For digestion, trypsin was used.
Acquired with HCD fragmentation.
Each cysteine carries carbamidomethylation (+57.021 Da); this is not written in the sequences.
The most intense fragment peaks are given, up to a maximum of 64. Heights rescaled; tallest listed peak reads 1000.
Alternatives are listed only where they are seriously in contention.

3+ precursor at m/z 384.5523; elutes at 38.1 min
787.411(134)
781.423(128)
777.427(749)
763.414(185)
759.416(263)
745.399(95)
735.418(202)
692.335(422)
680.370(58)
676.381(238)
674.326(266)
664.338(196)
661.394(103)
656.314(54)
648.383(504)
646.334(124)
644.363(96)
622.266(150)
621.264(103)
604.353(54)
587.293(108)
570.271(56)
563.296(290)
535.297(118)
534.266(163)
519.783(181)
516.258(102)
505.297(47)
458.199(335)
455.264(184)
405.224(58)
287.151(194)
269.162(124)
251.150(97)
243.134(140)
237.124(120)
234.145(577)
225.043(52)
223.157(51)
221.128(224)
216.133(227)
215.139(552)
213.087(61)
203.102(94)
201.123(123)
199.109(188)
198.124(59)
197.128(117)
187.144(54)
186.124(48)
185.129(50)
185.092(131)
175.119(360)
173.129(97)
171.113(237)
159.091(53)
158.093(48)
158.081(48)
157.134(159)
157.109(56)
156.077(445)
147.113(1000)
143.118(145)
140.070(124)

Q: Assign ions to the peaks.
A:
147.11	y1+ +K
234.15	y2+ +S
505.30	y5+ +ASL
661.39	y6+ +R
455.26	y8++ +TF
519.78	y9++ +E
243.13	b2+ +IE
216.13	y2-H2O+
787.41	b7-H2O+
215.14	a2+
405.22	internal TFR
534.27	internal ETFR

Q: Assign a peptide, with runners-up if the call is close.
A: IETFRASLSK (secure, 99%)

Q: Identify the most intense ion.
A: The peak at m/z 147.113 belongs to y1+, i.e. the last residue (K), charge 1+.

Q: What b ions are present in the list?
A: b2.

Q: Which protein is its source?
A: Phosphoglycerate kinase 1 (PGK1, P00559), residues 147 to 156; number of other genes with the same peptide: 1.

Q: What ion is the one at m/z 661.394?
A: m/z 661.394: y6+, the last 6 residues (RASLSK), charge 1+.